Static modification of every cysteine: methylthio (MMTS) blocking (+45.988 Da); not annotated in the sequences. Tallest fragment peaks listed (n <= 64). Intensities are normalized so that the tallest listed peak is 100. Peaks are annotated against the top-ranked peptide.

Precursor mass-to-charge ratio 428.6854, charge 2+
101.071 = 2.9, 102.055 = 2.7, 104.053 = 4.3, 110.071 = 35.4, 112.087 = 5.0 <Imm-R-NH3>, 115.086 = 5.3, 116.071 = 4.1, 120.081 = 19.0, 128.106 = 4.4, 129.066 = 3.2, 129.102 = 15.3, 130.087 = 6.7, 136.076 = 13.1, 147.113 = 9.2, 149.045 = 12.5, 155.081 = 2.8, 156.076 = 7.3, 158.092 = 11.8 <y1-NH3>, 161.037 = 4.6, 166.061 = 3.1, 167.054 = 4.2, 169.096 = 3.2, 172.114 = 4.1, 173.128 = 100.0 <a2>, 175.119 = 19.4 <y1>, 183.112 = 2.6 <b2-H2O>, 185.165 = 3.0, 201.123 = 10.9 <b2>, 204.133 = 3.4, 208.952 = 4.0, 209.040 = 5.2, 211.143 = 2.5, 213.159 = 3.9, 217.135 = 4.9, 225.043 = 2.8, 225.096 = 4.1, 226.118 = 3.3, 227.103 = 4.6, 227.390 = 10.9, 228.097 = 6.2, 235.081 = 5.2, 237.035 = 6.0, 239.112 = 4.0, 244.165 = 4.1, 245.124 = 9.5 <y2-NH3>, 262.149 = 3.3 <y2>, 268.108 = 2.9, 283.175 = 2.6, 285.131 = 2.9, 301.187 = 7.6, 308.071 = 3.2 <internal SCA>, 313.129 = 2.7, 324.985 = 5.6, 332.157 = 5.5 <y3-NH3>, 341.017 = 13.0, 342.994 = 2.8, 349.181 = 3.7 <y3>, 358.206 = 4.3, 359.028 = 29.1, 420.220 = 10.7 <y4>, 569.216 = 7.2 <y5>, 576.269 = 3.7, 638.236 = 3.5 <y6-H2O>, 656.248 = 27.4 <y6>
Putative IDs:
1. SLSCASSR | 99%
Elemental formula: C31H57N11O13S2
Mass error: -1.9 ppm
Share of listed intensity explained: 41%
Bond coverage: 6 of 7
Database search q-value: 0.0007
Protein: Dystrobrevin alpha (DTNA, Q9Y4J8)
Residues: 306-313
Protein's organism: Homo sapiens
Order not fixed by the main ion series: S1-L2

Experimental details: Origin (species): Homo sapiens. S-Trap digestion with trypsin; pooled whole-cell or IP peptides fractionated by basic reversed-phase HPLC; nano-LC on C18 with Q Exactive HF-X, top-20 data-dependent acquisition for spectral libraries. Recorded for this sample: strain: HEK293T; material: whole-cell lysate; extract: none (whole-cell digest); pool: Control-PEROXO and HA-PEROXO cells combined, high pH fractionated. Peptides were produced with trypsin as the protease. MS/MS acquired on Q Exactive HF-X.